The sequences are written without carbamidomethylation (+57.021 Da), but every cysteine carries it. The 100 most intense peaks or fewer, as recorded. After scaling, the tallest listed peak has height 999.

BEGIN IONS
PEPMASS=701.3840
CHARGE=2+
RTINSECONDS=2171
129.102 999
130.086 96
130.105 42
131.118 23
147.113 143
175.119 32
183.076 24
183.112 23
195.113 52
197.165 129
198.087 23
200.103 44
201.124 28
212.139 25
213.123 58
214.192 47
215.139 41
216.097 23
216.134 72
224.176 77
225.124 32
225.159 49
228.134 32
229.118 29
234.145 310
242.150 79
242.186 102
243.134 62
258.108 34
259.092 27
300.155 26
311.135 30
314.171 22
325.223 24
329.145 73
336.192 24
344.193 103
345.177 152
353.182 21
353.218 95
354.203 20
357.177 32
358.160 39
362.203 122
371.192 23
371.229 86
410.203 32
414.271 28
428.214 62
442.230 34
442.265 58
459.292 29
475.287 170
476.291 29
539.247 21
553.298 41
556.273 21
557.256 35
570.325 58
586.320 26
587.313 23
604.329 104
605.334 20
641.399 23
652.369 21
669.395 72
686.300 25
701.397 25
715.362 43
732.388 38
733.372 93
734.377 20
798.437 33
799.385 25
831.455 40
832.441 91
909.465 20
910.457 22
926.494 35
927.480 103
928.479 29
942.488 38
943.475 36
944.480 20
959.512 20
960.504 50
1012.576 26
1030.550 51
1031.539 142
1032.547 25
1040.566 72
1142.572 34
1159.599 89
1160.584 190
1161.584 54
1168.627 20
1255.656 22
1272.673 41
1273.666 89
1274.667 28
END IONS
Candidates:
1. KLEAQVQ(deam)ELQSK	99%
Calculated monoisotopic mass: 1400.7511 Da; Error: +1.7 ppm; Matched intensity: 83%; Bond coverage: 11 of 11; From protein: Myosin-11 (MYH11, P35749); Organism: Homo sapiens; Residues whose order the peaks leave open: none
Fragment matches:
ion	m/z
y1-H2O	129.102
y1-NH3	130.086
y1-H2O isotope	130.105
y1	147.113
internal-QS-H2O	198.087
internal-AQ	200.103
internal-VQ(deam)-CO	201.124
a2	214.192
internal-LE-CO	215.139
internal-QS	216.097
y2-H2O	216.134
b2-H2O	224.176
internal-LE-H2O	225.124
b2-NH3	225.159
internal-QV	228.134
internal-VQ(deam)	229.118
y2	234.145
internal-LQ	242.150
b2	242.186
internal-LE	243.134
internal-Q(deam)E	259.092
internal-EAQ-H2O	311.135
internal-LEA	314.171
internal-EAQ	329.145
y3-H2O	344.193
y3-NH3	345.177
internal-ELQ-H2O	353.182
b3-H2O	353.218
b3-NH3	354.203
internal-QVQ(deam)	357.177
internal-VQ(deam)E	358.160
y3	362.203
internal-ELQ	371.192
b3	371.229
a4	414.271
internal-EAQV	428.214
internal-LEAQ	442.230
b4	442.265
y4	475.287
y4 isotope	476.291
b5-NH3	553.298
b5	570.325
y5-H2O	586.320
y5	604.329
y5 isotope	605.334
a6	641.399
b6-NH3	652.369
b6	669.395
y6-H2O	715.362
y6	733.372
y6 isotope	734.377
b7	798.437
y7	832.441
b8-H2O	909.465
b8-NH3	910.457
b8	927.480
b8 isotope	928.479
y8-H2O	942.488
y8-NH3	943.475
y8-NH3 isotope	944.480
y8	960.504
y9	1031.539
y9 isotope	1032.547
b9	1040.566
y10-H2O	1142.572
y10	1160.584
y10 isotope	1161.584
b10	1168.627
b11	1255.656
y11	1273.666
y11 isotope	1274.667

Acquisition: Source organism: Homo sapiens. Sample conditions: clinical group: histologically normal; time: adult; material: rectum; extract: basic reversed-phase peptide fractionation; method: basic reversed-phase fractionation, LTQ Orbitrap Elite; fraction: 24. The digest was prepared with trypsin. Fragmentation technique: HCD.